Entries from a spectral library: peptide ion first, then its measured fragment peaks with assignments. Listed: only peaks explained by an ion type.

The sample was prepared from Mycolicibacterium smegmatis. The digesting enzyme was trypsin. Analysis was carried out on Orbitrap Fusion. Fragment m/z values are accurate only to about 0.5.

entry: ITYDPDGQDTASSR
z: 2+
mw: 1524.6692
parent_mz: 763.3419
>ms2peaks
{136.1, 63} Y immonium / {158.0, 5} y1-17 / {175.1, 16} y1 / {187.1, 49} a2 / {197.1, 13} b2-18 / {215.1, 41} b2
{360.2, 10} b3-18 / {420.3, 8} y4 / {493.3, 12} b4 / {508.3, 9} y10-18^2 / {517.1, 54} y10^2 / {521.2, 27} y5
{636.4, 21} y6 / {754.5, 8} p-18^2 / {821.3, 48} y8 / {822.3, 15} y8+i / {936.4, 20} y9 / {937.4, 7} y9+i
{1016.5, 13} y10-17 / {1033.5, 100} y10 / {1034.4, 65} y10+i / {1148.5, 18} y11 / {1149.6, 15} y11+i / {1311.5, 5} y12
Match probability: 0.99

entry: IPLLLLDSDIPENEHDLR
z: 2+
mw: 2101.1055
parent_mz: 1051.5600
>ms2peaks
{157.0, 8} y1-18 / {175.1, 27} y1 / {183.2, 43} a2 / {211.1, 76} b2 / {288.2, 47} y2 / {324.3, 100} b3
{409.3, 37} a4 / {437.3, 79} b4 / {522.4, 20} a5 / {540.3, 15} y4 / {550.5, 29} b5 / {663.4, 8} b6
{778.5, 10} b7 / {783.4, 13} y6 / {980.6, 17} b9 / {981.6, 13} b9+i / {1009.5, 58} y8 / {1122.6, 15} y9
{1324.7, 16} y11 / {1325.6, 15} y11+i
Match probability: 0.99